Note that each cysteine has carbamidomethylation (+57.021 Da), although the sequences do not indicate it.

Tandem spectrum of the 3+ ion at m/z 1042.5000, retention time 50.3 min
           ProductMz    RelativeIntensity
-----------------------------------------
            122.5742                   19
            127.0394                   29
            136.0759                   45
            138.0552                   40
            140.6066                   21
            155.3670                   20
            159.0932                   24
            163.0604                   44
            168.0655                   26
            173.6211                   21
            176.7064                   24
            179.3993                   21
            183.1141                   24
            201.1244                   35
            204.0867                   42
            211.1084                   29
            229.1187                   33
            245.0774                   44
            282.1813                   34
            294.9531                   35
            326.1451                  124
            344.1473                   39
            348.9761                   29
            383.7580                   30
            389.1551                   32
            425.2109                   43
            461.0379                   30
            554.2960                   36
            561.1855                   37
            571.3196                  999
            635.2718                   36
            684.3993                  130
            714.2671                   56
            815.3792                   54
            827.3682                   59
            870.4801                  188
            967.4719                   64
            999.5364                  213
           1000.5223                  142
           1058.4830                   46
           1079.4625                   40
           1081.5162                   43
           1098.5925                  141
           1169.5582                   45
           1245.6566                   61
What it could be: {"EVDEQMLNVQNKNSSYFVEWIPNNVK with an M+1 precursor": "doubtful", "EVDEQMLNVQNKN(deam)SSYFVEWIPNNVK": "doubtful", "EVDEQMLNVQN(deam)KNSSYFVEWIPNNVK": "doubtful", "EVDEQMLNVQ(deam)NKNSSYFVEWIPNNVK": "doubtful"}
Fragment assignments (first sequence): 571.3196 y5, 684.3993 y6, 870.4801 y7, 999.5364 y8, 1098.5925 y9, 1245.6566 y10, 229.1187 b2, 344.1473 b3, 1058.4830 b9, 815.3792 b14++, 554.2960 y5-NH3, 211.1084 b2-H2O, 714.2671 b6-H2O, 827.3682 b7-H2O, 201.1244 a2, 245.0774 int. DE, 326.1451 int. PNN, 425.2109 int. PNNV, 136.0759 Imm-Y, 159.0932 Imm-W

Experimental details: The sample material stems from Homo sapiens. Protein digestion was performed with trypsin. The fragments were produced by HCD.